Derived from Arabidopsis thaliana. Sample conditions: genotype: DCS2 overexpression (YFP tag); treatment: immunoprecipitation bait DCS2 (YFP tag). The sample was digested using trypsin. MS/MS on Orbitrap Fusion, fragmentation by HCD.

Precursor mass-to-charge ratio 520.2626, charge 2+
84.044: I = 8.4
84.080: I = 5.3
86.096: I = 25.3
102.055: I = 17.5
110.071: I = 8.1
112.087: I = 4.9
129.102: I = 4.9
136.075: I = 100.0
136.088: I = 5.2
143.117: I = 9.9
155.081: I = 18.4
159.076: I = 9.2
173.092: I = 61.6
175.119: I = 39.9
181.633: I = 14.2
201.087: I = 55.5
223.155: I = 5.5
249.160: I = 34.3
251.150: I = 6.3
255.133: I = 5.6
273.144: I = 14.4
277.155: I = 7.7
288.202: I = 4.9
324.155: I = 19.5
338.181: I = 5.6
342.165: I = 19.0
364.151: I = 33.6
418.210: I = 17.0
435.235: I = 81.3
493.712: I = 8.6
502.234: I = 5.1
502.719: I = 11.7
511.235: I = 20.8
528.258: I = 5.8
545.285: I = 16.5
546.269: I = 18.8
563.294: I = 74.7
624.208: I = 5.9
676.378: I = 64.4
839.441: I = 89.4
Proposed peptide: AEYIQPYR - very strong
Precursor mass error: -2.7 ppm | Intensity explained: 78% | Bonds covered: 6 of 7 | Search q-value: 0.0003
Explained peaks:
136.075: immonium Y
839.441: y6
435.235: y3
563.294: y4
676.378: y5
173.092: a2
201.087: b2
175.119: y1
249.160: int. YI-CO
364.151: b3
86.096: immonium L/I
546.269: y4-NH3
102.055: immonium E
418.210: y3-NH3
545.285: y4-H2O
84.044: immonium E-H2O
277.155: int. YI
338.181: y2
112.087: immonium R-NH3